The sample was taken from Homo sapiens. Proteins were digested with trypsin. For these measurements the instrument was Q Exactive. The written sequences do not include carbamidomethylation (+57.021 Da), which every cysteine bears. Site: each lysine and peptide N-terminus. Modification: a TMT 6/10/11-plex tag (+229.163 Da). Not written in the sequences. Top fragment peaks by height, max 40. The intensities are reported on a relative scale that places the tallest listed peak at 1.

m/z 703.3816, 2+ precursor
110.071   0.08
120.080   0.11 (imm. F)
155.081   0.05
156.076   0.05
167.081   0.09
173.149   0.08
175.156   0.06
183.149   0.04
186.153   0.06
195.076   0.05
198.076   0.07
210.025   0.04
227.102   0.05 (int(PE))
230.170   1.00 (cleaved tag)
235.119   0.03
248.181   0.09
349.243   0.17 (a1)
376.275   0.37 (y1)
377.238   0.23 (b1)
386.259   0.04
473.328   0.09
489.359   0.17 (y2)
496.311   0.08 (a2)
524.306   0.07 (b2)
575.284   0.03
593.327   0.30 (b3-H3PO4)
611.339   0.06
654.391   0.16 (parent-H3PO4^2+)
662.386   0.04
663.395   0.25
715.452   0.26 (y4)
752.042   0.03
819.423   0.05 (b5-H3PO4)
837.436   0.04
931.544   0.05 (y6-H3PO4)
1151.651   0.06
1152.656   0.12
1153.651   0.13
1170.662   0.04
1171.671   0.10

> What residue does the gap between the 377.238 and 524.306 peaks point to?
Between the peaks lies a gap of 147.068, matching phenylalanine (F), for which the residue mass is 147.068.

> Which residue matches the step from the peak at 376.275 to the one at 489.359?
Peak-to-peak difference 113.084; matches leucine or isoleucine (L/I), residue mass 113.084.

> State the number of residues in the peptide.
Length: 7 residues.

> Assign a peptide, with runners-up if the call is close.
1. FFS(+79.97)PELK, 0.99

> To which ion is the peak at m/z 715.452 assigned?
That's y4 at m/z 715.452, in other words the last 4 residues (PELK), charge 1+.

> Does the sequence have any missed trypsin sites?
There are none.